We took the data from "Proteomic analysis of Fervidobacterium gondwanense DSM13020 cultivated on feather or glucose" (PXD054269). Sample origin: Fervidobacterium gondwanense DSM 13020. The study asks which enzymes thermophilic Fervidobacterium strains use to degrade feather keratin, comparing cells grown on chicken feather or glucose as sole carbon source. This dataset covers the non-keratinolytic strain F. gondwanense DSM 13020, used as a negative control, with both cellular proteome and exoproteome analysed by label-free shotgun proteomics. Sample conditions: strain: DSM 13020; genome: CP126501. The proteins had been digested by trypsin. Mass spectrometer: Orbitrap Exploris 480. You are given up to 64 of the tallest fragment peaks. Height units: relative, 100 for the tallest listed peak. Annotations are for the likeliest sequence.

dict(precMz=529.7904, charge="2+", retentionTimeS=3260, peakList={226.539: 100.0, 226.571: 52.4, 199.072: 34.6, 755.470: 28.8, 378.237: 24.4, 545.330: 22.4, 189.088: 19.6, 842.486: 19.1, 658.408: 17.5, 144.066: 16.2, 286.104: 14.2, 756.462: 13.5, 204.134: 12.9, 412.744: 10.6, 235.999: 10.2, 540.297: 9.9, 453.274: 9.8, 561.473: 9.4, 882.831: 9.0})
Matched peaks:
  204.134 y2
  545.330 y5
  658.408 y6
  755.470 y7
  378.237 y7++
  842.486 y8
  412.744 y8-H2O++
  199.072 b2-H2O
  286.104 b3-H2O
  189.088 a2
  453.274 internal PLLE
Suggested sequence: DTSPLLEVGK 0.99
Modified residues: none; Calculated monoisotopic mass: 1057.5655 Da; Precursor mass error: +0.7 ppm; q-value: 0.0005; Source protein: Ig-like domain-containing protein (SAMN02745226_01889, A0A1M7TDV6); Position in protein: 525-534; Measured neutral mass: 1057.566 Da; Order not fixed by the main ion series: D1-T2, L6-V8, G9-K10